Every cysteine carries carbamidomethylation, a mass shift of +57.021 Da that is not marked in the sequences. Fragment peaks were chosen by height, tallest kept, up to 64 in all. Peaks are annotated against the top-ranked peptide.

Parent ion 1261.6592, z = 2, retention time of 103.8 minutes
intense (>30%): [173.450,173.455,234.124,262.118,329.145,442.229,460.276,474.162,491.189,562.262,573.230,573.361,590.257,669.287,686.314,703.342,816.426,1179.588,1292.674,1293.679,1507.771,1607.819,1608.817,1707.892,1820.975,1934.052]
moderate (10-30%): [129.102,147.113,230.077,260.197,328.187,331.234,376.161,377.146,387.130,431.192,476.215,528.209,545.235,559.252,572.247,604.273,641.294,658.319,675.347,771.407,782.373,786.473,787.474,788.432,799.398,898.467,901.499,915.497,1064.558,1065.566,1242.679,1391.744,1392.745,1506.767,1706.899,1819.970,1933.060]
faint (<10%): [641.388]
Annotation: {"129.102": "y1-H2O", "147.113": "y1", "230.077": "ND internal", "234.124": "a2", "260.197": "y2", "262.118": "b2", "328.187": "DVL internal", "329.145": "NDV internal", "331.234": "y3", "376.161": "b3", "377.146": "FND internal", "442.229": "NDVL internal", "460.276": "y4", "474.162": "b4-NH3", "476.215": "FNDV internal", "491.189": "b4", "562.262": "a5", "572.247": "b5-H2O", "573.230": "b5-NH3", "573.361": "y5", "590.257": "b5", "675.347": "a6", "686.314": "b6-NH3", "703.342": "b6", "786.473": "y7", "788.432": "a7", "799.398": "b7-NH3", "816.426": "b7", "898.467": "b8-NH3", "901.499": "y8", "915.497": "b8", "1064.558": "y9", "1065.566": "y19-NH3^2", "1179.588": "y10", "1292.674": "y11", "1293.679": "y11 13C", "1391.744": "y12", "1392.745": "y12 13C", "1506.767": "y13", "1507.771": "y13 13C", "1607.819": "y14", "1608.817": "y14 13C", "1706.899": "y15", "1819.970": "y16", "1933.060": "y17"}
Hits:
1. NFNDVLIVTDVLDYDNVIEALK 99%
PTMs: none
Calculated monoisotopic mass: 2521.2952 Da
Share of listed intensity explained: 73%
Bond coverage: 19 of 21
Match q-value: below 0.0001
Taxon: Sulfurospirillum multivorans
Precursor neutral mass: 2521.304 Da
Order not shown by the fragments: N1-F2, N16-V17

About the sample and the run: The study covers Sulfurospirillum multivorans and Sulfurospirillum cavolei NBRC 109482. Conditions of this sample: material: cells; extract: crude extract, short SDS gel cleanup. Cleaved with trypsin. Instrument: Orbitrap Fusion, HCD.